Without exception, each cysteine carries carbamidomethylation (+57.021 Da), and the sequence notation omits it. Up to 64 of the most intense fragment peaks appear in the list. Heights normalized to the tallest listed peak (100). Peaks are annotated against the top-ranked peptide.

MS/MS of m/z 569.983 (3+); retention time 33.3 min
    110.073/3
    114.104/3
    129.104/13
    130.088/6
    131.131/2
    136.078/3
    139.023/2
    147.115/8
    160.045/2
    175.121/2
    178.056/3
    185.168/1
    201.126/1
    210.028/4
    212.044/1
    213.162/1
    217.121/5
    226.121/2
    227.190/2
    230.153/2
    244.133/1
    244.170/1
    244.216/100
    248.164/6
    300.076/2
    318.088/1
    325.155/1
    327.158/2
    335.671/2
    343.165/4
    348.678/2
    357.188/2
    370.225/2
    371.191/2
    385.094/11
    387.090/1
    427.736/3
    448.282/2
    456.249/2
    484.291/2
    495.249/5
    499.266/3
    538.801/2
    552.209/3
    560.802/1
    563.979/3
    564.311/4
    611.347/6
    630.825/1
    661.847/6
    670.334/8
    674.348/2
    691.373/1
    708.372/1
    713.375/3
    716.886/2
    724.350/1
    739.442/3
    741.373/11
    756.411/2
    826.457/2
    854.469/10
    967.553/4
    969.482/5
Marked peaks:
147.12 y1
248.16 y2
448.28 y4
611.35 y5
739.44 y6
370.23 y6^2
854.47 y7
427.74 y7^2
967.55 y8
484.29 y8^2
499.27 b4
670.33 b6
335.67 b6^2
741.37 b7
371.19 b7^2
969.48 b9
630.83 b11^2
674.35 b12^2
129.10 y1-H2O
130.09 y1-NH3
230.15 y2-H2O
327.16 b6-NH3^2
724.35 b7-NH3
713.38 a7
563.98 precursor-H2O^3
564.31 precursor-NH3^3
136.08 imm Y
Sequence: VRQDNGALDKYSITK
Certainty: 0.99
Mods: none | Molecular formula: C73H122N22O25 | Monoisotopic mass: 1706.8951 Da | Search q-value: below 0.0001 | From protein: DNA-directed RNA polymerase subunit beta (rpoB, A0AAW8RC42) | Position in protein: 699-713 | Taxon: Carnobacterium divergens | Measured neutral mass: 1706.927 Da | Stretches of unproven order: V1-D4, N5-G6

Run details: Peptides were generated by digestion with trypsin. The peptide ions were fragmented by HCD; the mass spectrometer was Q Exactive HF-X.